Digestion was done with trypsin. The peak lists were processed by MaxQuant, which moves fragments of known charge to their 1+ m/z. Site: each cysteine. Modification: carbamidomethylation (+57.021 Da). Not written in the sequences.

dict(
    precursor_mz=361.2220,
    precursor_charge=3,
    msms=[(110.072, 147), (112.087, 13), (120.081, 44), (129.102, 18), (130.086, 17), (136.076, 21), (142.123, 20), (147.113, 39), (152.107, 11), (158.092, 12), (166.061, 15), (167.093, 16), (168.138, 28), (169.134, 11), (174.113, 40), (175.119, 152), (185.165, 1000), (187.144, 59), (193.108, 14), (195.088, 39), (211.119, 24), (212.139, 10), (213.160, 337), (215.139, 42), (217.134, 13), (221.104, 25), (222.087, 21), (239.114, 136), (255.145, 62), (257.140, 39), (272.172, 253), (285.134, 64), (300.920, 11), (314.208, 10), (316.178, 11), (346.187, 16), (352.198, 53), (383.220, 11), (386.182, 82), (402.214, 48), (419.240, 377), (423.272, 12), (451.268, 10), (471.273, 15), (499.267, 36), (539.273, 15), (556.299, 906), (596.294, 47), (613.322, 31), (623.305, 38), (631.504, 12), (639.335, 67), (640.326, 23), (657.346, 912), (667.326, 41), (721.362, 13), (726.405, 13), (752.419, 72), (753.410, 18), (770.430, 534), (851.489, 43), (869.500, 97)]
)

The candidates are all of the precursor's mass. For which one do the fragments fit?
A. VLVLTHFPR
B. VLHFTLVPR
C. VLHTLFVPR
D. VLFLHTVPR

A; VLVLTHFPR. b and y ion matches: 8 for A, 4 for B, 5 for C and 4 for D.

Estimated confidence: almost certain
Fragment ions: 175.119 -> y1 +R, 272.172 -> y2 +P, 419.240 -> y3 +F, 556.299 -> y4 +H, 657.346 -> y5 +T, 770.430 -> y6 +L, 869.500 -> y7 +V, 213.160 -> b2 +VL, 158.092 -> y1-NH3, 255.145 -> y2-NH3, 402.214 -> y3-NH3, 539.273 -> y4-NH3, 639.335 -> y5-H2O, 640.326 -> y5-NH3, 752.419 -> y6-H2O, 753.410 -> y6-NH3, 851.489 -> y7-H2O, 185.165 -> a2, 187.144 -> int(LT-CO), 211.119 -> int(TH-CO), 215.139 -> int(LT), 221.104 -> int(TH-H2O), 239.114 -> int(TH), 257.140 -> int(HF-CO), 285.134 -> int(HF), 314.208 -> int(VLT), 352.198 -> int(LTH), 386.182 -> int(THF), 451.268 -> int(VLTH), 499.267 -> int(LTHF), 110.072 -> imm(H), 112.087 -> imm(R-NH3), 120.081 -> imm(F)